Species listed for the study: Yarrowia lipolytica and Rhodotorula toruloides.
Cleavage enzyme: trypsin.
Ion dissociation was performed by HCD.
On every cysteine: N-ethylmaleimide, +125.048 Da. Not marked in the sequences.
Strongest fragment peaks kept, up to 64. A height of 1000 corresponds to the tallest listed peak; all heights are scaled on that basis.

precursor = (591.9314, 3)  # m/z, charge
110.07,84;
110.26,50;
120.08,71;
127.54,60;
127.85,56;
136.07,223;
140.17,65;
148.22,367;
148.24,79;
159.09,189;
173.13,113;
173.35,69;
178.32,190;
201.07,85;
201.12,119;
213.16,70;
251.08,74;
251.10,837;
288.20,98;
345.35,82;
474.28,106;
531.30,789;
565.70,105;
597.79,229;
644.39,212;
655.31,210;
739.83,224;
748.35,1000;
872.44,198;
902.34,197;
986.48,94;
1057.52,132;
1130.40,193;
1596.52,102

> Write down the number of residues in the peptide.
It has 13 residues.

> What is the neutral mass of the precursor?
1772.772 Da, found by subtracting 1.00728 from the m/z and multiplying the difference by 3.

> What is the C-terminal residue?
Residue: arginine (R).

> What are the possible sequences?
DYWDHANCLGWIR [99%]

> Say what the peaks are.
H immonium at 110.07, Y immonium at 136.07, W immonium at 159.09, a2 at 251.10, y2 at 288.20, y3 at 474.28, y4 at 531.30, b8^2 at 565.70, y9^2 at 597.79, y5 at 644.39, y10^2 at 655.31, y11-NH3^2 at 739.83, y11^2 at 748.35, y6 at 872.44, b7 at 902.34, y7 at 986.48, y8 at 1057.52, b8 at 1130.40

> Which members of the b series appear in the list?
b7 and b8.

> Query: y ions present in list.
y2, y3, y4, y5, y6, y7, y8, y9, y10 and y11.

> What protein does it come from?
Alpha-amylase, glycoside hydrolase family 13 protein (Rt10032_c04g2085, A0A511KCH0, Rhodotorula toruloides), residues 455 to 467; it is shared, with other genes numbering 3.

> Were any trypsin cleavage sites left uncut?
None present.